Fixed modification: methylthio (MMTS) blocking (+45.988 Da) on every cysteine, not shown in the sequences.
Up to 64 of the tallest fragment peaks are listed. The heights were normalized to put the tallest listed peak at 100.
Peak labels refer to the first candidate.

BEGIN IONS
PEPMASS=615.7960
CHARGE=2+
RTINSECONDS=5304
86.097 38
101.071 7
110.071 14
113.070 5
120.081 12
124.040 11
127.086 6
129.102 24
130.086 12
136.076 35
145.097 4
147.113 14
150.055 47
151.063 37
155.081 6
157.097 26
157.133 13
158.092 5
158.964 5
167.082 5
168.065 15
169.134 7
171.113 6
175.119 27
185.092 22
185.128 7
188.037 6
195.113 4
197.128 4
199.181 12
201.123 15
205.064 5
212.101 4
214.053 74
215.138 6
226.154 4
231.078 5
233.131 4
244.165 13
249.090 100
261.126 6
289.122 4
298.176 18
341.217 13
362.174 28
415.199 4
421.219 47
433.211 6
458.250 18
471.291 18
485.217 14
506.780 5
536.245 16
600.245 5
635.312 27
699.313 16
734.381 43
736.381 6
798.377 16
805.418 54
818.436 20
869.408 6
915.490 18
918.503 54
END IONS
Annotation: y1 +R (175.119); y3 +YM(+15.99) (485.217); y4 +D (600.245); y5 +V (699.313); y6 +V (798.377); b2 +TM(+15.99) (249.090); b3 +L (362.174); b4 +A (433.211); y1-17 (158.092); y3-64 (421.219); y4-64 (536.245); y5-64 (635.312); y6-64 (734.381); y7-64 (805.418); y8-64 (918.503); b2-64 (185.092); b2-18 (231.078); b3-64 (298.176); b4-18 (415.199); Imm-L/I (86.097); Imm-Y (136.076)
Best match: TM(+15.99)LAVVDYM(+15.99)R
Probability: 0.99
Mods: oxidation on M2 and oxidation on M9; Theoretical neutral mass: 1229.5784 Da; Precursor mass error: -0.8 ppm; Intensity explained: 51%; Bond coverage: 7 of 9; Organism: Homo sapiens; Neutral mass: 1229.577 Da; Order not shown by the fragments: T1-M2, Y8-M9

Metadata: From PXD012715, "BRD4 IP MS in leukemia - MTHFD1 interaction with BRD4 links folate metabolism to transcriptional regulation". organism=Homo sapiens. Sample details: material: nuclear extract of leukemia cells; treatment: anti-BRD4 pull-down; extract: BRD4 immunopurification, on-bead digest. The proteins were cleaved with trypsin. Acquisition details: instrument Q Exactive, fragmentation HCD.